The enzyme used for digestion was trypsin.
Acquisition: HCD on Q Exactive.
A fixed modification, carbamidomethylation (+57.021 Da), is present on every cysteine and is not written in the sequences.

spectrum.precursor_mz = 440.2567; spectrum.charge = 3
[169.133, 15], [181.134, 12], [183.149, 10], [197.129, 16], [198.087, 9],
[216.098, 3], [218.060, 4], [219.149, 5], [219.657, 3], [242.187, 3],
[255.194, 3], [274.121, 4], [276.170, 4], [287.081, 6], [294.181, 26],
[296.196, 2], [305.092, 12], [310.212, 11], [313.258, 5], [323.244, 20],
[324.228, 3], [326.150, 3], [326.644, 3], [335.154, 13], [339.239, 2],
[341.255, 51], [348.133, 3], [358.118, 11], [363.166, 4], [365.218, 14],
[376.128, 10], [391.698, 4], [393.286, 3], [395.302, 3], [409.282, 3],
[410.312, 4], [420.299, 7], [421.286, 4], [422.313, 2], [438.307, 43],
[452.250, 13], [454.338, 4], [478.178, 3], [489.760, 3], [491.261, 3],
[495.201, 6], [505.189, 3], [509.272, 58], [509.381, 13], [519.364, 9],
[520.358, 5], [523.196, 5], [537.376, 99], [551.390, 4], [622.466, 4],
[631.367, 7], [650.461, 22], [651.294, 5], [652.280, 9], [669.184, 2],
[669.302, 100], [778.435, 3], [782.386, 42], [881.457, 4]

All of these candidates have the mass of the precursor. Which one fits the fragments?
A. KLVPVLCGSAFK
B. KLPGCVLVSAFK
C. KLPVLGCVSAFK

The answer is A, KLVPVLCGSAFK.

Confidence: 0.99
Assigned peaks:
y6 669.302
b5 537.376
y5 509.272
b3 341.255
b4 438.307
y7 782.386
y2 294.181
b6 650.461
b3-H2O 323.244
int(VP) 197.129
int(VP-CO) 169.133
y3 365.218
y6²⁺ 335.154
y4 452.250
a5 509.381
int(CGS) 305.092
int(LVP) 310.212
int(CGSA) 376.128
int(GSA-H2O) 198.087
b5-H2O 519.364
y6-NH3 652.280
b4-H2O 420.299
int(CGS-H2O) 287.081
a3 313.258
y6-H2O 651.294
int(LC) 274.121
a6 622.466
int(CG) 218.060
a4 410.312
int(GSAF) 363.166
y2-H2O 276.170
y8 881.457
y7²⁺ 391.698
b3-NH3 324.228
int(GSA) 216.098
y6-H2O²⁺ 326.150
y5-H2O 491.261
b4²⁺ 219.657
int(LVPV) 409.282
y9²⁺ 489.760
b2 242.187
y6-NH3²⁺ 326.644
int(VPV) 296.196